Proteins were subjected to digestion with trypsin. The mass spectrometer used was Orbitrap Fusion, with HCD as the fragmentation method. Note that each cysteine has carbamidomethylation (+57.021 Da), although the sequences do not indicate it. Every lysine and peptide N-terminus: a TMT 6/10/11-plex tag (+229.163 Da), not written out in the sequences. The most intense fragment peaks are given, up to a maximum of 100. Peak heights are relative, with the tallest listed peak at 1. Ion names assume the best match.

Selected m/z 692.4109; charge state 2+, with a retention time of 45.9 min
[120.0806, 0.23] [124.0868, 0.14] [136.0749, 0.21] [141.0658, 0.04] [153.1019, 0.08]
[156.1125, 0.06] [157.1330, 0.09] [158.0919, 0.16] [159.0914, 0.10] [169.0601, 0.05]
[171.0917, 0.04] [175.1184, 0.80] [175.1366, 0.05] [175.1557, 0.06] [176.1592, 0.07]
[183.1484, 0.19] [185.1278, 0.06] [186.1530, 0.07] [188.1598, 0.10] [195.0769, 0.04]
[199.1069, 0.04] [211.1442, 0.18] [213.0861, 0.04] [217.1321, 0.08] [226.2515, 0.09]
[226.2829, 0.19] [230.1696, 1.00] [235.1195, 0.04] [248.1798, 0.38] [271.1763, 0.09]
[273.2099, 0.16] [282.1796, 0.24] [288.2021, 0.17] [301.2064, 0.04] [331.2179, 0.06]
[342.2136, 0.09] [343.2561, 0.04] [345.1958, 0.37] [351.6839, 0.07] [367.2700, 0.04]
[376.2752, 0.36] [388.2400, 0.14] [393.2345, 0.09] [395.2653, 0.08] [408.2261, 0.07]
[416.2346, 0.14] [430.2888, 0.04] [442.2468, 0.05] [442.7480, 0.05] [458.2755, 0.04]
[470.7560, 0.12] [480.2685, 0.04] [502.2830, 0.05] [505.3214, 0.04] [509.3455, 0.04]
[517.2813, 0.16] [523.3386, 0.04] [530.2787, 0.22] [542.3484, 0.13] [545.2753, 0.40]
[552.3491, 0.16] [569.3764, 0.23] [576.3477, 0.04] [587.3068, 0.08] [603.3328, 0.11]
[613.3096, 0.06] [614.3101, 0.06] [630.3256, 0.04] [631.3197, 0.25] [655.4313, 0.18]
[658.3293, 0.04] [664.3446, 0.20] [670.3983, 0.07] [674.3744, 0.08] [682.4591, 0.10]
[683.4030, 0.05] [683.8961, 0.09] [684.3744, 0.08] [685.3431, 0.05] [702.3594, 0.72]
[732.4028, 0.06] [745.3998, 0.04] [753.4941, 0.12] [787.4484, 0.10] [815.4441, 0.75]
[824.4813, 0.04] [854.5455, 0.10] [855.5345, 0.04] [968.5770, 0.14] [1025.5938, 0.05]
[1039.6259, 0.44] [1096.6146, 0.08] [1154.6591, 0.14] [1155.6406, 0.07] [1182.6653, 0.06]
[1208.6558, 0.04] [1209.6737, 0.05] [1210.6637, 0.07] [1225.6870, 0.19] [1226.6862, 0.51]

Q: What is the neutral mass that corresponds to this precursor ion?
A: By the relation M = (m/z − 1.00728) × 2, M is 1382.807 Da.

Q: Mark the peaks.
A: y1 +R = 175.1184, y2 +L = 288.2021, y5 +PLA = 569.3764, y6 +L = 682.4591, y7 +A = 753.4941, y8 +T = 854.5455, y9 +N = 968.5770, y10 +A = 1039.6259, b1 +D = 345.1958, b2 +A = 416.2346, b3 +N = 530.2787, b4 +T = 631.3197, b5 +A = 702.3594, b6 +L = 815.4441, b8 +PL = 1025.5938, b9 +A = 1096.6146, y1-NH3 = 158.0919, y2-NH3 = 271.1763, y3-NH3 = 342.2136, y5-NH3 = 552.3491, b4-H2O = 613.3096, b5-NH3 = 685.3431, a2 = 388.2400, a3 = 502.2830, a4 = 603.3328, a6 = 787.4484, prec-H2O++ = 683.4030, prec-NH3++ = 683.8961, internal AL-CO = 157.1330, internal LP-CO = 183.1484, internal AL = 185.1278, internal LP = 211.1442, internal ALP = 282.1796, internal ALPL = 395.2653, intact tag = 230.1696

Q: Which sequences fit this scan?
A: DANTALPLALR
Est. probability: 99%

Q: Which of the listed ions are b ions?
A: b1, b2, b3, b4, b5, b6, b8 and b9.

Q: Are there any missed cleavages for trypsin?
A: Zero.